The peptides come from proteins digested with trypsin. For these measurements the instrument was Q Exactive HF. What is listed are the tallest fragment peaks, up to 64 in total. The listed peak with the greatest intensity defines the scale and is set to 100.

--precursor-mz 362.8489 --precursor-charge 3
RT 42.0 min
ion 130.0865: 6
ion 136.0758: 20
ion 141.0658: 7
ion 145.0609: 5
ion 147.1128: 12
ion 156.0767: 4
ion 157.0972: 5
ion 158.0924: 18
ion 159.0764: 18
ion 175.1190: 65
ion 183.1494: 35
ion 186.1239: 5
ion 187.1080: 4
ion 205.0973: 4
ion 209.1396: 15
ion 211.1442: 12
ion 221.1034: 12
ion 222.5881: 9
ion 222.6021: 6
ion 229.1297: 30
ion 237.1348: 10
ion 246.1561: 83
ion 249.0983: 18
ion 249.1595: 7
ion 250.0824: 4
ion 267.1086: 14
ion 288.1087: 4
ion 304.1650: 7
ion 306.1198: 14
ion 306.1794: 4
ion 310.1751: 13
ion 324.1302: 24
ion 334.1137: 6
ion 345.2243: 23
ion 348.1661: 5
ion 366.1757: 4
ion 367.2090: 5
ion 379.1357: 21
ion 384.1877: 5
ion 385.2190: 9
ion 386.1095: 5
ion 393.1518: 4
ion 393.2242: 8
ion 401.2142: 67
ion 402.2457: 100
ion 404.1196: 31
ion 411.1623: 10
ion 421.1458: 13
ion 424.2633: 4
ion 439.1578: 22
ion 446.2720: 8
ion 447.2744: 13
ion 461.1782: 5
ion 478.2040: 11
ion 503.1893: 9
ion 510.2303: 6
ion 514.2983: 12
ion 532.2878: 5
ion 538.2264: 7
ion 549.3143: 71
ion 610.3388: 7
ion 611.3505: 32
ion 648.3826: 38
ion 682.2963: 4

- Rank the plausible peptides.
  {"DGEHVFGVAR": "very strong, 99%"}

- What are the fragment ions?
  145.0609 a2 | 157.0972 int GV | 158.0924 y1-NH3 | 175.1190 y1 | 205.0973 int FG | 209.1396 int HV-CO | 229.1297 y2-NH3 | 237.1348 int HV | 246.1561 y2 | 249.0983 int EH-H2O | 267.1086 int EH | 304.1650 int VFG | 306.1198 int GEH-H2O | 324.1302 int GEH | 345.2243 y3 | 348.1661 int EHV-H2O | 366.1757 int EHV | 385.2190 y4-NH3 | 393.2242 y7^2 | 402.2457 y4 | 411.1623 a4 | 421.1458 b4-H2O | 439.1578 b4 | 510.2303 a5 | 532.2878 y5-NH3 | 538.2264 b5 | 549.3143 y5 | 648.3826 y6

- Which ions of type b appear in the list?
  b4 and b5.

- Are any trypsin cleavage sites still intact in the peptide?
  No.

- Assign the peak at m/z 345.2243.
  m/z 345.2243 represents y3, namely the last 3 residues (VAR), charge 1+.